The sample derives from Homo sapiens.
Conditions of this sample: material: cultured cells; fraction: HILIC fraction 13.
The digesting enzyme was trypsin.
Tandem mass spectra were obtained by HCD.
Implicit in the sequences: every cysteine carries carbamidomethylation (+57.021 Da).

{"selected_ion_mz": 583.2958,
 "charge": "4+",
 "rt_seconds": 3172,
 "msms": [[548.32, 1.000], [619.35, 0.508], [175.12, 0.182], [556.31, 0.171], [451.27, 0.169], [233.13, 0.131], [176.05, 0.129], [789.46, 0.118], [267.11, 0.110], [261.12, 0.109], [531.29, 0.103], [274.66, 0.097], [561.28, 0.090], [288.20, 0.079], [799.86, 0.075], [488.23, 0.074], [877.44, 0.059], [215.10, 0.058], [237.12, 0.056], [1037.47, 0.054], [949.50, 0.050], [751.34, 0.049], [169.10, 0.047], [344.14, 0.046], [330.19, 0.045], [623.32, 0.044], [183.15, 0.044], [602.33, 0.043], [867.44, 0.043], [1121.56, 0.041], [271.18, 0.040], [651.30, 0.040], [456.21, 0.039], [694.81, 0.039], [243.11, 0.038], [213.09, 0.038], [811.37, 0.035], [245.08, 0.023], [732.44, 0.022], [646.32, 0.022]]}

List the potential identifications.
* LPHEKHHNQPYCGIAPYIR, 99%

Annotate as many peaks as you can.
* 175.12 = y1
* 288.20 = y2
* 451.27 = y3
* 548.32 = y4
* 274.66 = y4++
* 619.35 = y5
* 732.44 = y6
* 789.46 = y7
* 949.50 = y8
* 1121.56 = b9
* 561.28 = b9++
* 799.86 = b13++
* 271.18 = y2-NH3
* 531.29 = y4-NH3
* 602.33 = y5-NH3
* 330.19 = b3-H2O
* 183.15 = a2
* 169.10 = int. AP
* 233.13 = int. PY-CO
* 243.11 = int. NQ
* 261.12 = int. PY

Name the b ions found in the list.
b9 and b13.

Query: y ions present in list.
y1, y2, y3, y4, y5, y6, y7 and y8.

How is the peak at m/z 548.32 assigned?
m/z 548.32 is labelled y4, which refers to the last 4 residues (PYIR), charge 1+.